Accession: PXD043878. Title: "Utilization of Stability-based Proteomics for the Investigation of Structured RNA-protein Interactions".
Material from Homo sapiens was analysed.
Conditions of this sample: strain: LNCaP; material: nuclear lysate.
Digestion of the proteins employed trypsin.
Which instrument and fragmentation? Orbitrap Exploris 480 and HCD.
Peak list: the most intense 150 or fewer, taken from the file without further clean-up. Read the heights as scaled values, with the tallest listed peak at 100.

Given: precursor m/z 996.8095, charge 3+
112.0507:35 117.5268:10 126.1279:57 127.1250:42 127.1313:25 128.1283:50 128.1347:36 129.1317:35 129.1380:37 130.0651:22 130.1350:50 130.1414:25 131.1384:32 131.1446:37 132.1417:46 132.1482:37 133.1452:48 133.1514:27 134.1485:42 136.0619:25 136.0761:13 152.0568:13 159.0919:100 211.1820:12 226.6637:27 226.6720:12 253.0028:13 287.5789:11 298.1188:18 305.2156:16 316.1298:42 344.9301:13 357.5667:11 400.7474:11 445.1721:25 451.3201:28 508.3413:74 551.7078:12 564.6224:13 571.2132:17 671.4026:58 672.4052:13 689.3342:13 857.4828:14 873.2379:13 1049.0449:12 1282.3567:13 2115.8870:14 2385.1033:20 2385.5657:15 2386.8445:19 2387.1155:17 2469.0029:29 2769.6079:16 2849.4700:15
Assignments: {"451.3201": "y1", "508.3413": "y2", "671.4026": "y3", "857.4828": "y4", "316.1298": "b2", "445.1721": "b3", "298.1188": "b2-H2O", "571.2132": "b5-H2O", "136.0761": "imm. Y", "159.0919": "imm. W", "305.2156": "cleaved tag", "126.1279": "tag reporter", "127.1250": "tag reporter", "127.1313": "tag reporter", "128.1283": "tag reporter", "128.1347": "tag reporter", "129.1317": "tag reporter", "129.1380": "tag reporter", "130.1350": "tag reporter", "130.1414": "tag reporter", "131.1384": "tag reporter", "131.1446": "tag reporter", "132.1417": "tag reporter", "132.1482": "tag reporter", "133.1452": "tag reporter", "133.1514": "tag reporter", "134.1485": "tag reporter", "672.4052": "y3 iso1"}
Putative peptide: (ac)-SWESGAGPGLGSQGM(ox)DLVWSAWYGK(tmtpro)
Confidence: high
Backbone bonds with an ion: 6 of 24
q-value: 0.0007
From protein: Ribosomal biogenesis protein LAS1L (LAS1L, Q9Y4W2)
Position in protein: 2-26
Measured neutral mass: 2987.407 Da